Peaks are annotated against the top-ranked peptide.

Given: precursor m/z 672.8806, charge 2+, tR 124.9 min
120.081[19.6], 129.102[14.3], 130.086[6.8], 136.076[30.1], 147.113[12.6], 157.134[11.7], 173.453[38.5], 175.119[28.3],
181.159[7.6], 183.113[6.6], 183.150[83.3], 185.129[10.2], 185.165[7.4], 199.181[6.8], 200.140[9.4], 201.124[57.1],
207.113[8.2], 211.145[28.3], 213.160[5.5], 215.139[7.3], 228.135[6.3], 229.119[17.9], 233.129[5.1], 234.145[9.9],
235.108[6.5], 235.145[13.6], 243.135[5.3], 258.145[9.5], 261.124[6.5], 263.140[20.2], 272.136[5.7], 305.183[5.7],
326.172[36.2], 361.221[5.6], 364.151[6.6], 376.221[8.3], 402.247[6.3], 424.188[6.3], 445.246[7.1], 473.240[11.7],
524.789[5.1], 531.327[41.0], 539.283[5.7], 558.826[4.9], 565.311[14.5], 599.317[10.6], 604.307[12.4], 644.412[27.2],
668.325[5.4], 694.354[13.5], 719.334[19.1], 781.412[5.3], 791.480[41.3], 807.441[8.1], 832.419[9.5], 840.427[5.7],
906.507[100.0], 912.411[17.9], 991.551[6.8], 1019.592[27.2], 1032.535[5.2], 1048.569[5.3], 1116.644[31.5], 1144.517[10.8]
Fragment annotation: 175.119: y1 +R; 361.221: y3 +SV; 531.327: y5 +GL; 644.412: y6 +L; 791.480: y7 +F; 906.507: y8 +D; 1019.592: y9 +I; 1116.644: y10 +P; 558.826: y10^2+; 229.119: b2 +DI; 326.172: b3 +P; 445.246: y8-NH3^2+; 201.124: a2; 183.150: int IP-CO; 211.145: int IP; 258.145: int GLS; 473.240: int PIDF; 120.081: F immonium
Candidates:
1. DIPIDFLGLSVR [high]
Modified residues: none
Molecular formula: C62H101N15O18
Calculated mass: 1343.7449 Da
Matched intensity: 56%
Bonds covered: 8 of 11
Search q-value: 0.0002
Source protein: Bacterial RNA polymerase, alpha chain domain protein (HMPREF0397_1792, D5RF07)
Residues: 161-172
Taxon: Fusobacterium nucleatum
Observed mass: 1343.747 Da
Likely interfering peptide: MAITPYYFSLIDLNSDR, charge 3, m/z 673.67; its peaks: 604.307: y5; 719.334: y6; 832.419: y7; 1032.535: y9

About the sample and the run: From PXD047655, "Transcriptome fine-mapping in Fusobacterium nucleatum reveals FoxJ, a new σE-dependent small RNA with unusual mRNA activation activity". In terms of species, the sample is from Fusobacterium nucleatum subsp. nucleatum ATCC 23726. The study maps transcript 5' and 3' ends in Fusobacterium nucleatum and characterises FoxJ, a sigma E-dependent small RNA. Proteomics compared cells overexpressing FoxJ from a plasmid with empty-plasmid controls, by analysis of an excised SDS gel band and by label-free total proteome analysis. Conditions of this sample: strain: ATCC 23726; material: cells; genome: NZ_CP028109.1. Digestion enzyme: trypsin. Instrument: Orbitrap Fusion; fragmentation: HCD.